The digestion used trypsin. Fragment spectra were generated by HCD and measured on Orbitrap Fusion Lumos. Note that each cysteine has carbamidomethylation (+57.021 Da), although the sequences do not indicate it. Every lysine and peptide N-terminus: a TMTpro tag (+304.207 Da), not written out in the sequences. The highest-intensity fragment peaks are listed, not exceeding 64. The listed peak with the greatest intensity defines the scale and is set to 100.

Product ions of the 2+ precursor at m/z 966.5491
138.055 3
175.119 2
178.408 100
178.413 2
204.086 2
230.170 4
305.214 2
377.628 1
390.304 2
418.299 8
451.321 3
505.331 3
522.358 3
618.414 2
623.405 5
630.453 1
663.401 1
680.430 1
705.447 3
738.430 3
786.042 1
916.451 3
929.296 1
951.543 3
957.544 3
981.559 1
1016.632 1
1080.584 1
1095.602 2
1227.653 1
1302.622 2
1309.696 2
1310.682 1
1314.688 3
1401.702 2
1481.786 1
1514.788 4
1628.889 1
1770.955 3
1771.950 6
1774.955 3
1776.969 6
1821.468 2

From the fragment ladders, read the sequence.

The precursor at m/z 966.5491 with charge 2+ has a neutral mass of 1931.084 Da.

y series | from C-terminus | start H2O + H+ (19.018):
y1 451.321: +432.303 = K(+304.21)
y2 522.358: +71.037 = A
y3 623.405: +101.047 = T
y4 738.430: +115.025 = D
y6 951.543: +213.113 = a gap, perhaps G + R, or N + V
y7 1080.584: +129.041 = E
y8 1227.653: +147.069 = F
y9 1314.688: +87.035 = S
From the final y ion to the full peptide (MH+): 617.40 = an unresolved gap

b ladder from the N-terminus, baseline proton = 1.007:
b1 418.299: +417.292 = L/I with the terminal +304.21
b2 505.331: +87.032 = S
b3 618.414: +113.083 = L/I
b4 705.447: +87.033 = S
b6 981.559: +276.112 = a gap, perhaps E + F
b7 1095.602: +114.043 = N
b9 1309.696: +214.094 = a gap, perhaps D + V
b11 1481.786: +172.090 = a gap, perhaps A + T
The whole peptide (MH+ - H2O) lies 432.29 above the last b ion, matching K(+304.21)

Given the precursor mass, the b ion at 1095.602 and the y ion at 738.430 break bonds that are 99.07 apart: V

Peptide match LSISFENVDTAK; calc. mass 1931.086 Da. The ladders do not distinguish L from I.

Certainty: 99%
Peak identities:
- b1, 418.30
- y3, 623.41
- y1, 451.32
- b4, 705.45
- y4, 738.43
- b2, 505.33
- y2, 522.36
- y9, 1314.69
- parent-H2O^2+, 957.54
- y6, 951.54
- b9, 1309.70
- a1, 390.30
- b7, 1095.60
- cleaved tag, 305.21
- b3, 618.41
- y8, 1227.65
- b11, 1481.79
- b6, 981.56
- y7, 1080.58